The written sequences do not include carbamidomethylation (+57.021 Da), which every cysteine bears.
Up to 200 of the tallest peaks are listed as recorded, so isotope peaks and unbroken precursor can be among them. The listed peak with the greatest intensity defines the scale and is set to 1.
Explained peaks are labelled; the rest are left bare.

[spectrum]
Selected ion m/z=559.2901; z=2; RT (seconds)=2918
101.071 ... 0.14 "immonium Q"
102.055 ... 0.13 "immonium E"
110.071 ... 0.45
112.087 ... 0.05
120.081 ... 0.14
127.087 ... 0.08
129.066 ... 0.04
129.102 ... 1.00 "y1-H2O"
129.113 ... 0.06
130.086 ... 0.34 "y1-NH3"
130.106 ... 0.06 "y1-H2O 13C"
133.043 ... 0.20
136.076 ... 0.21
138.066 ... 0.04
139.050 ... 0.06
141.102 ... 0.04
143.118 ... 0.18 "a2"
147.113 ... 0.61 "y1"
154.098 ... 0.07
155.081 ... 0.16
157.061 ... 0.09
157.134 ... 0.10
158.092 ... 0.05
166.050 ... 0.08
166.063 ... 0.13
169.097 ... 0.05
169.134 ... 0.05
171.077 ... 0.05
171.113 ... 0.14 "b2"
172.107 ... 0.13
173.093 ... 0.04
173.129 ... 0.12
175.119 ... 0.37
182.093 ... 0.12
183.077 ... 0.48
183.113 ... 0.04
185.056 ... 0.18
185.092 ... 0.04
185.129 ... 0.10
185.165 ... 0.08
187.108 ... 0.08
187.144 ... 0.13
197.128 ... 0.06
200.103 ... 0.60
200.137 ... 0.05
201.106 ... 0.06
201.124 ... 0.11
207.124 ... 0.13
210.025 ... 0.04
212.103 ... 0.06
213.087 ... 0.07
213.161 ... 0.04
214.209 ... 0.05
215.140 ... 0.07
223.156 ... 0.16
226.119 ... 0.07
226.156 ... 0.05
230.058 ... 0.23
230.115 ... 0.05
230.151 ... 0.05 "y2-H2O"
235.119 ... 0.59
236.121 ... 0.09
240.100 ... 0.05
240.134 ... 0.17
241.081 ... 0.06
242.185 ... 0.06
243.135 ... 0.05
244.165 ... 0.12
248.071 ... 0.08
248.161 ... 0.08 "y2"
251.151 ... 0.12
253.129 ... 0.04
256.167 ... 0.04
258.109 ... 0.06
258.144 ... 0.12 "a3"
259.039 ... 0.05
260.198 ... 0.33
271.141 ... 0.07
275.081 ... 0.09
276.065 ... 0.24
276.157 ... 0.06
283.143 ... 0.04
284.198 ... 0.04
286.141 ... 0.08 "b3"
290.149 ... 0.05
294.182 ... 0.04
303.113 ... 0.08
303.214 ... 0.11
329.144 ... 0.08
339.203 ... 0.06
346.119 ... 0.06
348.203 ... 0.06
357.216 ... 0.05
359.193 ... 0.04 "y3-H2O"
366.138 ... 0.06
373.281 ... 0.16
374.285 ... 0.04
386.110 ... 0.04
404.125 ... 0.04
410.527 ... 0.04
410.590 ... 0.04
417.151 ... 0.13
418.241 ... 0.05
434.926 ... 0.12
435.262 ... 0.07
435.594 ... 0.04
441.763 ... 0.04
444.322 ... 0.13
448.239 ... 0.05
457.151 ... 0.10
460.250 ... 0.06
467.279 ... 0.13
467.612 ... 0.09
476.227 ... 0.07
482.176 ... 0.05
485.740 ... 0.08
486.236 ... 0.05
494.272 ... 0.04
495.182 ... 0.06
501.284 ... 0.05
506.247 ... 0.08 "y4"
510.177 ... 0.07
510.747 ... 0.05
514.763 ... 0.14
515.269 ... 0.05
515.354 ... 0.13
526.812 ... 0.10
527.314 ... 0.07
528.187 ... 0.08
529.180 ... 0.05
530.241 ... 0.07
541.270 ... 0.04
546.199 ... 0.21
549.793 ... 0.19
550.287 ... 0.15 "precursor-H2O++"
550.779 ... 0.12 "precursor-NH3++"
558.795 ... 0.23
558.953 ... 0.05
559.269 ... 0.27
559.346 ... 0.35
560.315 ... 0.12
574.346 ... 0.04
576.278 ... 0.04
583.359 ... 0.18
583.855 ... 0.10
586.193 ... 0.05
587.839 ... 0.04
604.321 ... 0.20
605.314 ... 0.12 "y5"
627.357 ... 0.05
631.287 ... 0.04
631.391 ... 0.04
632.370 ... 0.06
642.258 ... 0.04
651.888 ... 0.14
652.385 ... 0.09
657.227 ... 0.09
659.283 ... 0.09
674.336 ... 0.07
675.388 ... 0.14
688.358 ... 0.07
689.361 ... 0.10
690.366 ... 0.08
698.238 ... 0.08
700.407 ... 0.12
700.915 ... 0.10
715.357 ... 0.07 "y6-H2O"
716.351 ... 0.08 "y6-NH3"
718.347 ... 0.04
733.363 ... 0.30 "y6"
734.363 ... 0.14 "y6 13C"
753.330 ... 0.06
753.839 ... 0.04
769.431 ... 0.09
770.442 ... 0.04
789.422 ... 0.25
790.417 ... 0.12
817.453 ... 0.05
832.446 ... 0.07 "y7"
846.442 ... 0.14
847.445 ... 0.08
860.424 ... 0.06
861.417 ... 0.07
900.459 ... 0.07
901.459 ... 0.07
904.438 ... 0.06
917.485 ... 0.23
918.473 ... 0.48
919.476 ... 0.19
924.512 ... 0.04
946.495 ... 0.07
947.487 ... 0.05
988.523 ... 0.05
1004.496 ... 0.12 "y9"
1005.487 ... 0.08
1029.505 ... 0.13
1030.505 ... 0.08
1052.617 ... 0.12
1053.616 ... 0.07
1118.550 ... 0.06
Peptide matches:
1) IGDVQVEETK - almost certain, 99%
Modified residues: none
Formula: C47H80N12O19
Monoisotopic mass: 1116.5663 Da
Mass error: -0.6 ppm
Bond coverage: 8 of 9
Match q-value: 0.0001
Protein: Tyrosyl-DNA phosphodiesterase 2 (DPMN_069164, A0A9D3Z2Z1)
Position in protein: 174-183
Precursor neutral mass: 1116.566 Da
Residues whose order the peaks leave open: none
Further peaks fit a co-eluting peptide: QAALEWDRK (2+, m/z 558.79): 200.103 -> b2; 271.141 -> b3; 303.214 -> y2; 418.241 -> y3; 604.321 -> y4; 846.442 -> y6; 917.485 -> y7; 988.523 -> y8

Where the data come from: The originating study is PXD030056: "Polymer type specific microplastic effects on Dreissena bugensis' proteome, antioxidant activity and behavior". Organism(s): Dreissena rostriformis bugensis. The sample: material: digestive gland. Cleavage enzyme: trypsin. The mass spectrometer used for acquisition was Q Exactive HF-X.